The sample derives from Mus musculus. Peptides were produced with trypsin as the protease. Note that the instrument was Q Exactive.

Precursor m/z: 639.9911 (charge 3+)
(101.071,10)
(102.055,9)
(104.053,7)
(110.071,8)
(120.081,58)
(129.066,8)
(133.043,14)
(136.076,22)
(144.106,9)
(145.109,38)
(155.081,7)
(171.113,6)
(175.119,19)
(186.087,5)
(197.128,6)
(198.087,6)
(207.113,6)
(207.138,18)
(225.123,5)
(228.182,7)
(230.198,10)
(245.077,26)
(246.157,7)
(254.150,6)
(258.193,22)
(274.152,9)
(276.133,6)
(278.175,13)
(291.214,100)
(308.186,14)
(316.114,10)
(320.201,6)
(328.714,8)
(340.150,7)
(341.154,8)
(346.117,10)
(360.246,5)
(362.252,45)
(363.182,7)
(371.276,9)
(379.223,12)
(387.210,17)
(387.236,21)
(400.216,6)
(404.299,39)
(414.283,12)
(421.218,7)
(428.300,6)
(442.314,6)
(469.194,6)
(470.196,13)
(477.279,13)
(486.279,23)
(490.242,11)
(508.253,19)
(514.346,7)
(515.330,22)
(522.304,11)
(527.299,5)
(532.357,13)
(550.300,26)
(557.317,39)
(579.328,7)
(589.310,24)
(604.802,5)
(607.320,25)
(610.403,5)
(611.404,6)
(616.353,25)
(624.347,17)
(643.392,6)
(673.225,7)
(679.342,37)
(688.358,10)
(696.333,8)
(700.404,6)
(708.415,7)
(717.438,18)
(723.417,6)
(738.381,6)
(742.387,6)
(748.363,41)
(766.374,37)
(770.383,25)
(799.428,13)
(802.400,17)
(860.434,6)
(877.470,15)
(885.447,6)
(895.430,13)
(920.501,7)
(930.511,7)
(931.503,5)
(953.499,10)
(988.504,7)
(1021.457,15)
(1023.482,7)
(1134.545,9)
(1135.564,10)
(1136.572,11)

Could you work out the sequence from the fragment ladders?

The precursor sits at m/z 639.9911 with charge 3+, so the neutral mass is 1916.951 Da.

y series (read from the C-terminus; start 19.018, water plus a proton):
y1 291.214: +272.196 = K(+144.10)
y2 404.299: +113.085 = L/I
y3 532.357: +128.058 = Q
y5 717.438: +185.081 = a gap that fits A + N, or G + Q (order open)
y6 877.470: +160.032 = C(+57.02)
MH+ exceeds the last y ion by 1040.49, corresponding to an unresolved gap

b-ion ladder, read starting at the N-terminus, from a single proton (1.007):
b1 258.193: +257.186 = L/I with the terminal +144.10
b2 387.236: +129.043 = E
b3 550.300: +163.064 = Y
b4 679.342: +129.042 = E
b5 766.374: +87.032 = S

Given the precursor mass, the b ion at 766.374 and the y ion at 877.470 break bonds that are 275.12 apart: a gap that fits F + Q (order open)

So far the sequence reads (itraq4)-LEYES<275.12>C(cam)<185.081>QLK(itraq4), with masses in place of the unread parts. Any L could be I.

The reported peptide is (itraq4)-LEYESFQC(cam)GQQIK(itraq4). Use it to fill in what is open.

- FQ: calculated 275.127, observed 275.12
- GQ: calculated 185.080, observed 185.081
Peptide mass: 1916.955 Da (calculated).

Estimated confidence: 99%
Annotation:
y1	291.214
y2	404.299
y3	532.357
y5	717.438
y6	877.470
b1	258.193
b2	387.236
b3	550.300
b4	679.342
b5	766.374
y3-H2O	514.346
y3-NH3	515.330
y4-NH3	643.392
y5-NH3	700.404
y6-NH3	860.434
y7-NH3	988.504
y8-NH3	1135.564
b5-H2O	748.363
b6-H2O	895.430
b7-H2O	1023.482
a1	230.198
a3	522.304
a5	738.381
QC(cam)G internal	346.117
imm. Q	101.071
imm. E	102.055
imm. F	120.081
imm. C(cam)	133.043
imm. Y	136.076
tag ion	145.109
y8-NH3 13C	1136.572